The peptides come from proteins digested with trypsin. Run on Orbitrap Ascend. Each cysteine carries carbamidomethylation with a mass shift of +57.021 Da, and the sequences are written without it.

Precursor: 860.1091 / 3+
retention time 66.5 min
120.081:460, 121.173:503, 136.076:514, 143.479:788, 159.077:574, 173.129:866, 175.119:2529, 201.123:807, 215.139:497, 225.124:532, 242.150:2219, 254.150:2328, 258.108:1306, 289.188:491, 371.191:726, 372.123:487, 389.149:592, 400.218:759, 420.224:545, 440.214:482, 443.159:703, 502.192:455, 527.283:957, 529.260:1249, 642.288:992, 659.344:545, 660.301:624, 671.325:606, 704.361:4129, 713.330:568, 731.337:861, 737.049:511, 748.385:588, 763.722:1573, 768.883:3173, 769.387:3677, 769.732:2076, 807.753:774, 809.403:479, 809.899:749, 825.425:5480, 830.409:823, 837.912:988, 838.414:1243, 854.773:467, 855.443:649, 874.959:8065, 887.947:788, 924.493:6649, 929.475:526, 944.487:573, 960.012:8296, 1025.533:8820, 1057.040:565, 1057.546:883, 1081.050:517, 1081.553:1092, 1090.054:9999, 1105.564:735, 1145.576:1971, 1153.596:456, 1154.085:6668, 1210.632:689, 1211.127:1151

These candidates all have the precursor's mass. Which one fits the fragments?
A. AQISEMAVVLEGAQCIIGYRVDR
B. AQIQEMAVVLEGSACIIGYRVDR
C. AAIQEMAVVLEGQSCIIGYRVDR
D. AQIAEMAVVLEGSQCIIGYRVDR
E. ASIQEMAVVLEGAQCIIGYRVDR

Option: E; peptide: ASIQEMAVVLEGAQCIIGYRVDR.

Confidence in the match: 99%
Interpreted peaks: 136.076: imm Y; 159.077: b2; 173.129: int. SI-CO; 175.119: y1; 201.123: int. SI; 242.150: int. IQ; 254.150: b3-H2O; 258.108: int. QE; 371.191: int. IQE; 389.149: int. QEM; 400.218: b4; 529.260: b5; 642.288: b6-H2O; 660.301: b6; 704.361: y12^2; 713.330: b7-H2O; 731.337: b7; 768.883: y13^2; 769.387: y13^2 13C; 825.425: y14^2; 830.409: b8; 874.959: y15^2; 924.493: y16^2; 929.475: b9; 960.012: y17^2; 1025.533: y18^2; 1081.050: y19-H2O^2; 1081.553: y19-H2O^2 13C; 1090.054: y19^2; 1145.576: y20-NH3^2; 1153.596: b11-H2O; 1154.085: y20^2; 1210.632: y21^2; 1211.127: y21^2 13C